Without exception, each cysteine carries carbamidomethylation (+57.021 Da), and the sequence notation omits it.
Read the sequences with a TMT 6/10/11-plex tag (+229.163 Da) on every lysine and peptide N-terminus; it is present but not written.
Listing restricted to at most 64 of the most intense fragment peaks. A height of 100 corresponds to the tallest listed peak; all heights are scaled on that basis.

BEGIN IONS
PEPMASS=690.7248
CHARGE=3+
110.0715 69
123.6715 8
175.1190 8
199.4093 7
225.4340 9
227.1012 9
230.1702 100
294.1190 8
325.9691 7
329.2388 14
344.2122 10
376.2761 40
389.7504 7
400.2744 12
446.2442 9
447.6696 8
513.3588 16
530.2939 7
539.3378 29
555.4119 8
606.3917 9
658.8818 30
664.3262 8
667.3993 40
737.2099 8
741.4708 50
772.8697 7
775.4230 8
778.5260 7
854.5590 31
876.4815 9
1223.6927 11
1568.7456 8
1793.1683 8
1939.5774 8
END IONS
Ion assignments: 110.07 imm(H), 227.10 internal-PE, 230.17 tag ion, 329.24 b1, 376.28 y1, 400.27 b2, 513.36 b3, 539.34 y2, 667.40 y3, 741.47 b5, 854.56 b6
Ranked matches:
1) VAILDLPEGEHQYK 99%
Modifications: only the fixed ones
Molecular formula: C89[13C]8H154N20[15N]2O27
Precursor error: -1.8 ppm
Backbone bonds with an ion: 8 of 13
Neutral mass: 2069.153 Da
Peptide ends: one end was not made by the enzyme
Order not shown by the fragments: L4-D5, P7-H11

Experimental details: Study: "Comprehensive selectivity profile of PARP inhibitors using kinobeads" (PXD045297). Biological source: Homo sapiens. Sample conditions: material: lysate mix of HEK293, K-562, HepG2 cells and placenta; method: kinobeads pull-down, TMT labelled. Proteolysis: trypsin.